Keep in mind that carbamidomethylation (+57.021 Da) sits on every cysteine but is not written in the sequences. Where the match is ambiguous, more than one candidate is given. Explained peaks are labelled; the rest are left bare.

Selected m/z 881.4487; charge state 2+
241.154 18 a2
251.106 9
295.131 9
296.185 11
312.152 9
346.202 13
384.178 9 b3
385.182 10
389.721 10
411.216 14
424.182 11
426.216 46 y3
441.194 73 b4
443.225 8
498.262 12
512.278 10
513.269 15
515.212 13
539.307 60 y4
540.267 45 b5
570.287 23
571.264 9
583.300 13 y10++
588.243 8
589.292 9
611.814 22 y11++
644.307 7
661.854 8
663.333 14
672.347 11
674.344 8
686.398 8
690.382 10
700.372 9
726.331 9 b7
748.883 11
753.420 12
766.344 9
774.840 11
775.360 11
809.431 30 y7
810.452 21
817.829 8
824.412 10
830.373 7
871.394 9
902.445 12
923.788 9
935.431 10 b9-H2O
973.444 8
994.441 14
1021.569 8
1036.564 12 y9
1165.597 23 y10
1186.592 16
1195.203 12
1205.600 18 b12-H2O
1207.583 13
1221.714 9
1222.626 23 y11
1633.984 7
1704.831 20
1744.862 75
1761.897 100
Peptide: [Delta:H(2)C(2)]-ELDGVGENLGNVIHNR (high)
Calculated monoisotopic mass: 1760.8806 Da | Precursor error: +1.3 ppm | Cleavages seen: 8 of 15 | From protein: Prominin-2 (Prom2, Q3UUY6) | Position in protein: 225-240 | Precursor neutral mass: 1760.883 Da

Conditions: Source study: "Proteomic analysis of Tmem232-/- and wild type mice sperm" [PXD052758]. Species: Mus musculus. Conditions of this sample: material: sperm from caudal epididymis; time: 8 weeks old; multiplexed genotypes: Tmem232 knockout and wild type. The protein sample was treated with trypsin for digestion. Spectra were acquired on timsTOF Pro. Note that fragments of known charge are reported as if singly charged.